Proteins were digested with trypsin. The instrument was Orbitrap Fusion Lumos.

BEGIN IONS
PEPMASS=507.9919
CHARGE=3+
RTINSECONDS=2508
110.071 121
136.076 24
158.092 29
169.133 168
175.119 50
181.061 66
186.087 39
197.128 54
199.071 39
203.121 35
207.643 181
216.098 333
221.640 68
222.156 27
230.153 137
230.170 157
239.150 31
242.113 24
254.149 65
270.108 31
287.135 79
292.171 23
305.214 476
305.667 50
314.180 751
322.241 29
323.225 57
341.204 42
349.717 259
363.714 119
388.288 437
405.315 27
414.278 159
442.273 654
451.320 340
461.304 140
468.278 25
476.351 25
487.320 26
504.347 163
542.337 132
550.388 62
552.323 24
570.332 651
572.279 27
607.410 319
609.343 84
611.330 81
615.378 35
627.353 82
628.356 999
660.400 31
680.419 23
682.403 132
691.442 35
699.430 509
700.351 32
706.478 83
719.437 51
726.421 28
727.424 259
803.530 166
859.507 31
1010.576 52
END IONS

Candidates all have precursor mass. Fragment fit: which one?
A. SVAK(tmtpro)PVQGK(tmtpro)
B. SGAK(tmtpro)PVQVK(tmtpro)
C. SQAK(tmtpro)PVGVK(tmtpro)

Best fit: C
For the b and y ions, the match counts are 1 for A, 3 for B and 8 for C.

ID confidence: near certain
Labelled peaks:
- y1 +K(tmtpro), 451.320
- y2 +V, 550.388
- y3 +G, 607.410
- y4 +V, 706.478
- y5 +P, 803.530
- b2 +SQ, 216.098
- b3 +A, 287.135
- b4 +K(tmtpro), 719.437
- b2-17, 199.071
- b3-17, 270.108
- a4, 691.442
- cleaved tag, 305.214